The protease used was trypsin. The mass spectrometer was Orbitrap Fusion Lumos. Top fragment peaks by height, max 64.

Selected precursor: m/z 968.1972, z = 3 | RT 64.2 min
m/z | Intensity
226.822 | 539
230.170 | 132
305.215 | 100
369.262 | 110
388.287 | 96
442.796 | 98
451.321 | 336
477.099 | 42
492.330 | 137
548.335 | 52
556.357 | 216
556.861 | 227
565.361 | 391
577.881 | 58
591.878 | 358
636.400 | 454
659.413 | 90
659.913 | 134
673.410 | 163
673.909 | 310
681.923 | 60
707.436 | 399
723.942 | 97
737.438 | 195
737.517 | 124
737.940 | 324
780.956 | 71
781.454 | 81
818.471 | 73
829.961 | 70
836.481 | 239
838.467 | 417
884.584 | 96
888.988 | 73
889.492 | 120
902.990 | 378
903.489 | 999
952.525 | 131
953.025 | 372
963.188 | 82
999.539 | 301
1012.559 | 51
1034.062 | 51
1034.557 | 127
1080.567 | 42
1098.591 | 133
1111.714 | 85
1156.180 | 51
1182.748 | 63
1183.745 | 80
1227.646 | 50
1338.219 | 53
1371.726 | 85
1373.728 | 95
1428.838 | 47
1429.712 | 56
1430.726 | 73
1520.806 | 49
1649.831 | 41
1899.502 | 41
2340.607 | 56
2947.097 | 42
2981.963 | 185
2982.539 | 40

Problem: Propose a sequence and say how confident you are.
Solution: [TMTpro]-K[TMTpro]FVQAYQSDEVYEAANK[TMTpro]
Confidence in the match: almost certain
Other contenders: none

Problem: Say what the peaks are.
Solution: y3 636.400, b9^2+ 838.467, y4 707.436, y2 565.361, b10^2+ 902.990, b5^2+ 591.878, y1 451.321, b7^2+ isotope 737.940, y6 999.539, y5 836.481, b4^2+ isotope 556.861, b4^2+ 556.357, b7^2+ 737.438, b6^2+ 673.410, b3^2+ 492.330, b11^2+ 952.525, b1 737.517, b1^2+ 369.262, whole tag 305.215, b2^2+ 442.796, b2 884.584, b4 1111.714, b8^2+ isotope 781.454, b5 isotope 1183.745, y5-18 818.471, y10 isotope 1430.726, b8^2+ 780.956, b9-17^2+ 829.961, b5 1182.748, y10 1429.712, y2-17 548.335, b12^2+ 1034.062, y8 1227.646